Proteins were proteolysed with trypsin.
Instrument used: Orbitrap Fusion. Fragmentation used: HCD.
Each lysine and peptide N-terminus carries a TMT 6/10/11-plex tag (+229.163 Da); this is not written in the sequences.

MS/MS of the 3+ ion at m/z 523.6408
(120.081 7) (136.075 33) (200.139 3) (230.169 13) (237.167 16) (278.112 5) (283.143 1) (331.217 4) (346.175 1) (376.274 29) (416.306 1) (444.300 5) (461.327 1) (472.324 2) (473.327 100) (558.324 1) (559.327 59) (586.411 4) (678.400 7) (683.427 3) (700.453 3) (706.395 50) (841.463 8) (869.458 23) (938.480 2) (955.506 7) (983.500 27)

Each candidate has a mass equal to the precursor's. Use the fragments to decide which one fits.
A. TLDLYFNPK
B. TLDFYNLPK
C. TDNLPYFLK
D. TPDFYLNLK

Which one? B, TLDFYNLPK. In terms of matched b and y ions, the counts are 6 for A, 11 for B, 2 for C and 2 for D.

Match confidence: high, 99%
Fragment ions: 120.081: F immonium; 136.075: Y immonium; 230.169: whole tag; 237.167: y2(2+); 278.112: int YN; 331.217: b1; 376.274: y1; 416.306: a2; 444.300: b2; 473.327: y2; 559.327: b3; 586.411: y3; 678.400: a4; 683.427: y4-NH3; 700.453: y4; 706.395: b4; 841.463: a5; 869.458: b5; 955.506: a6; 983.500: b6